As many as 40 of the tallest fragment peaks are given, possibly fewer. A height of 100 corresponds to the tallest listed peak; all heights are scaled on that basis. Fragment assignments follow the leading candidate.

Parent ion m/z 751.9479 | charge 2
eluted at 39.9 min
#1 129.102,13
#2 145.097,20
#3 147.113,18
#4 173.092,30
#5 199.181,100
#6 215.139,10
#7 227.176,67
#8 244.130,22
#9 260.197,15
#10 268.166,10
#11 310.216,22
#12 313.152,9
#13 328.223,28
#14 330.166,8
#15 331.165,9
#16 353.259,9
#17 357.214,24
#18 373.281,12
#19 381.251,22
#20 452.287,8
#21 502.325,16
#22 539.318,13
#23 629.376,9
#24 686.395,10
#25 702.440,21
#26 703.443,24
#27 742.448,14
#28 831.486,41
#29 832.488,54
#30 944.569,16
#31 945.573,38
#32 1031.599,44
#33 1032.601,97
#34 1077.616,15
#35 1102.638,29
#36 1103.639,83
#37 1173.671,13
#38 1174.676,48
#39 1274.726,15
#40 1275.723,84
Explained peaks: y9 (1077.616), y9++ (539.318)
Top hit: AVRVPFSLPITFR
Certainty: 0.60
Could also be: none of these - 0.40
Another precursor seems to contribute: LLTAASIESIEIIK, 2+, precursor 750.95. Ions: y1 (147.113), b2 (227.176), y2 (260.197), b3 (328.223), y3 (373.281), y4 (502.325), y6 (702.440), y7 (831.486), y8 (944.569), y9 (1031.599), y10 (1102.638), y11 (1173.671), y12 (1274.726)

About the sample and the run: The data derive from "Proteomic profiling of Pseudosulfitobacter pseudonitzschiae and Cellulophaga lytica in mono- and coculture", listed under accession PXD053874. Species in the dataset: Cellulophaga lytica and Pseudosulfitobacter pseudonitzschiae. Experimental condition: material: cells from agar colonies; medium: RMAR agar (1.2% agar). Cleavage enzyme: trypsin. Recorded with HCD fragmentation (instrument: Orbitrap Exploris 480).